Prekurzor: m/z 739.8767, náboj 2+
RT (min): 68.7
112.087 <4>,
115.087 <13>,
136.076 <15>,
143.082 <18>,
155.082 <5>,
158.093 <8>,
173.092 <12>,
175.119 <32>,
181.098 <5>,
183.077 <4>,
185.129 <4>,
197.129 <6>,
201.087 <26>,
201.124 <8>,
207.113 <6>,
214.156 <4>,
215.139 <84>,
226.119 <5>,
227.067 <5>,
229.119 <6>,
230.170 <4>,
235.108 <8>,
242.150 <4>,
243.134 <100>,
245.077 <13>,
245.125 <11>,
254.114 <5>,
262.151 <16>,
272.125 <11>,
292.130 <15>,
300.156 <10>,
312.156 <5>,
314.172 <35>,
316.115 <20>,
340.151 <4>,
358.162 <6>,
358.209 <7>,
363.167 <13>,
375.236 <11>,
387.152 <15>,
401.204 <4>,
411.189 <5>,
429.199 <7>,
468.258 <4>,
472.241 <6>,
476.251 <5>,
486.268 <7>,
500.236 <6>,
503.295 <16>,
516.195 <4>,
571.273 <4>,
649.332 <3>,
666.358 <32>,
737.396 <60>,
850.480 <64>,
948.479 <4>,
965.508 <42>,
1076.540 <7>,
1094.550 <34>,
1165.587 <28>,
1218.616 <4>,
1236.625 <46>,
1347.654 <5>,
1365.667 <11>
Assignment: IEAAEDIAYQLSR
Reliability: almost certain
Competing matches: n/a
Mods: none
Precursor error: -1.6 ppm
Matched intensity: 94%
Protein's organism: Drosophila melanogaster
Observed mass: 1477.739 Da
Residues whose order the peaks leave open: none
Explained peaks:
ion	m/z
immonium R-NH3	112.087
AA-CO internal	115.087
immonium Y	136.076
AA internal	143.082
y1-NH3	158.093
EA-CO internal	173.092
y1	175.119
EA-H2O internal	183.077
IA internal	185.129
EA internal	201.087
LS internal	201.124
AY-CO internal	207.113
QL-CO internal	214.156
a2	215.139
ED-H2O internal	227.067
DI internal	229.119
AY internal	235.108
QL internal	242.150
b2	243.134
ED internal	245.077
y2-NH3	245.125
EAA-H2O internal	254.114
y2	262.151
EAA internal	272.125
YQ internal	292.130
DIA internal	300.156
b3	314.172
AED internal	316.115
EDI-H2O internal	340.151
EDI internal	358.162
y3-NH3	358.209
AYQ internal	363.167
y3	375.236
AAED internal	387.152
AEDI internal	429.199
IAYQ internal	476.251
y4-NH3	486.268
y4	503.295
y5-NH3	649.332
y5	666.358
y6	737.396
y7	850.480
y8-NH3	948.479
y8	965.508
y9-H2O	1076.540
y9	1094.550
y10	1165.587
y11-H2O	1218.616
y11	1236.625
y12-H2O	1347.654
y12	1365.667

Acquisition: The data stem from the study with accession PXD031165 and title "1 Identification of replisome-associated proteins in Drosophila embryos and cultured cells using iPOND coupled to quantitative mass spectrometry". The analysed material came from Drosophila melanogaster. Recorded for this sample: extract: iPOND streptavidin pull-down of EdU-labelled nascent chromatin; multiplexed conditions: EdU pulse and thymidine chase replicates. Protein cleavage by trypsin. Method used for fragmentation: HCD.